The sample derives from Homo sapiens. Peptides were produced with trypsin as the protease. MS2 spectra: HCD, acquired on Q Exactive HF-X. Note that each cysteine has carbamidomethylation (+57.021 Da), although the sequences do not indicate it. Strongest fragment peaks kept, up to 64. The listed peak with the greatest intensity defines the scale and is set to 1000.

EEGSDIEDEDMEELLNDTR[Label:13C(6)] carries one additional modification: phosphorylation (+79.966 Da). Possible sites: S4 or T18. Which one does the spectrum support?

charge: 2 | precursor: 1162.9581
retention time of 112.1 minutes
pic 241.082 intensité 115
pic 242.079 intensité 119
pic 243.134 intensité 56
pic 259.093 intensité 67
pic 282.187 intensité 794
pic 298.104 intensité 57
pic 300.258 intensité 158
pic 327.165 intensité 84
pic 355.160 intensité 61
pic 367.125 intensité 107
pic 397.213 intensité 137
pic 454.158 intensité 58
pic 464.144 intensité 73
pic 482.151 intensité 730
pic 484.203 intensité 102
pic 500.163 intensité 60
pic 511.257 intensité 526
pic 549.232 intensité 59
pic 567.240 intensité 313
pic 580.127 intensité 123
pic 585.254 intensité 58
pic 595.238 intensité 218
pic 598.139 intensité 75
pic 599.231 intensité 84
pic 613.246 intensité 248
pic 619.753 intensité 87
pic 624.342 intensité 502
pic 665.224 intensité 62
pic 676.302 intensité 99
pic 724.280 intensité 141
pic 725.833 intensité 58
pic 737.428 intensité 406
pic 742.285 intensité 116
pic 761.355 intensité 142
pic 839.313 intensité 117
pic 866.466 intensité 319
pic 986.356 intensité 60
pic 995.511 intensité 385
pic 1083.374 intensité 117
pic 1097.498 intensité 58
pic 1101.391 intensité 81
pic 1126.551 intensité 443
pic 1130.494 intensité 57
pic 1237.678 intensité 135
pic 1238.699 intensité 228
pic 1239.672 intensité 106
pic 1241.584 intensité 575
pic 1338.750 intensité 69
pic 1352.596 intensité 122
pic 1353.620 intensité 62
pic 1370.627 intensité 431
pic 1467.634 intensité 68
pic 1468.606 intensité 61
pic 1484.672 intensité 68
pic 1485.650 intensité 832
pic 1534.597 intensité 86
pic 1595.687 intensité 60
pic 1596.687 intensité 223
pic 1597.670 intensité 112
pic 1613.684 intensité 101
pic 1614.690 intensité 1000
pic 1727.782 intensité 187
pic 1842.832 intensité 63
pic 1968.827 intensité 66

The modified residue is S4: EEGS[Phospho]DIEDEDMEELLNDTR[Label:13C(6)]. Checked against y2 at 282.187, y12 at 1485.650 and y13 at 1614.690: S4 fits, no fit for T18.

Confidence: very high
Annotation:
  282.19 y2 +TR[Label:13C(6)]
  397.21 y3 +D
  511.26 y4 +N
  624.34 y5 +L
  737.43 y6 +L
  866.47 y7 +E
  995.51 y8 +E
  1126.55 y9 +M
  1241.58 y10 +D
  1370.63 y11 +E
  1485.65 y12 +D
  1614.69 y13 +E
  1727.78 y14 +I
  259.09 b2 +EE
  598.14 b5 +GS[Phospho]D
  1352.60 y11-H2O
  1467.63 y12-H2O
  1468.61 y12-NH3
  1596.69 y13-H2O
  1597.67 y13-NH3
  1968.83 y17-H3PO4
  241.08 b2-H2O
  298.10 b3-H2O
  500.16 b5-H3PO4
  580.13 b5-H2O
  613.25 b6-H3PO4
  742.29 b7-H3PO4
  986.36 b9-H3PO4
  1101.39 b10-H3PO4
  243.13 internal-IE